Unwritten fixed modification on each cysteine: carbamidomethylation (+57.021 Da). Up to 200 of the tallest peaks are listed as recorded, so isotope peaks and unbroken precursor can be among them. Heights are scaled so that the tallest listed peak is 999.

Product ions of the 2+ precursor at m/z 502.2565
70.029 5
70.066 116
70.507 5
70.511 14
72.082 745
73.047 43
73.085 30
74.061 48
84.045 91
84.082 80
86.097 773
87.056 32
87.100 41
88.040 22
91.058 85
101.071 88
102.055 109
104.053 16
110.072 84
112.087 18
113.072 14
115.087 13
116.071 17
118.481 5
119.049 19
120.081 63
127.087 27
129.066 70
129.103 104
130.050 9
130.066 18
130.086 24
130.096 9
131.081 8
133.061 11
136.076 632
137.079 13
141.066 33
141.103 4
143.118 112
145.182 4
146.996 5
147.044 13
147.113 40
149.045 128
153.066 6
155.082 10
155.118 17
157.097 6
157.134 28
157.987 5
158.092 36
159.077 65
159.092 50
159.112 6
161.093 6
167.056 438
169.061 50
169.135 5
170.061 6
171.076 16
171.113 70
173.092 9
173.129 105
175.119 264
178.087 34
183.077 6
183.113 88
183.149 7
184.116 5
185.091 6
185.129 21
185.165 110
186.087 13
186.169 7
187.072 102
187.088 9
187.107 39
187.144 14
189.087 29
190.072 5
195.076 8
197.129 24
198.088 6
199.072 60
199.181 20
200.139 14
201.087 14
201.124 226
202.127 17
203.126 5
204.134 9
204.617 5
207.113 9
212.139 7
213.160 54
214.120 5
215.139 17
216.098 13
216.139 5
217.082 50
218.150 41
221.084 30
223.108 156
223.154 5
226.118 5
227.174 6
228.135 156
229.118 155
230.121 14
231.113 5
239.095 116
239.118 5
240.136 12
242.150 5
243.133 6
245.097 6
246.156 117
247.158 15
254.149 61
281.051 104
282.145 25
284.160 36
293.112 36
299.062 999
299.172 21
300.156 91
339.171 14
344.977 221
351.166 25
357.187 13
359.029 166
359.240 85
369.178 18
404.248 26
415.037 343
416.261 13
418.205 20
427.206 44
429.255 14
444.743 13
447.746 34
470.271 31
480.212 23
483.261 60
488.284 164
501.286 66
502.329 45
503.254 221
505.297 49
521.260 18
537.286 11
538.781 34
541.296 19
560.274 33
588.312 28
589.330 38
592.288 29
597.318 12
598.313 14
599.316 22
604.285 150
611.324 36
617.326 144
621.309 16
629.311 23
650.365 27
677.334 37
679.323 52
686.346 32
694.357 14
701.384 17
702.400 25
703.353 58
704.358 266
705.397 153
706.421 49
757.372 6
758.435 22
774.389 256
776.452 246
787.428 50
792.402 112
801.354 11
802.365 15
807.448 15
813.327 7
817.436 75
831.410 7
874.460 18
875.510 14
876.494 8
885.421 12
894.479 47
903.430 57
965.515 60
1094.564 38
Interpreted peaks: [(175.12, "y1+ +R"), (246.16, "y2+ +A"), (359.24, "y3+ +L"), (488.28, "y4+ +E"), (617.33, "y5+ +E"), (704.36, "y6+ +S"), (817.44, "y7+ +L"), (874.46, "y8+ +G"), (187.07, "b2+ +EG"), (300.16, "b3+ +L"), (158.09, "y1-NH3+"), (470.27, "y4-H2O+"), (599.32, "y5-H2O+"), (686.35, "y6-H2O+"), (169.06, "b2-H2O+"), (282.15, "b3-H2O+"), (369.18, "b4-H2O+"), (102.06, "a1+"), (159.08, "a2+"), (84.05, "imm. E-H2O"), (86.10, "imm. L/I"), (112.09, "imm. R-NH3"), (87.10, "imm. L/I isotope"), (247.16, "y2+ isotope")]
Peptide call: EGLSEELAR
Match probability: 0.99
Next best: nothing close
Mods: none
Formula: C41H70N12O17
Theoretical neutral mass: 1002.4982 Da
Precursor error: +0.3 ppm
Cleavages seen: 8 of 8
Order taken from the database: none

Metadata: The sample material stems from Enterobacter cloacae. Protein digestion was performed with trypsin. Instrument of acquisition: Q Exactive Plus. Fragment peaks have been charge-reduced to 1+ wherever their charge could be determined.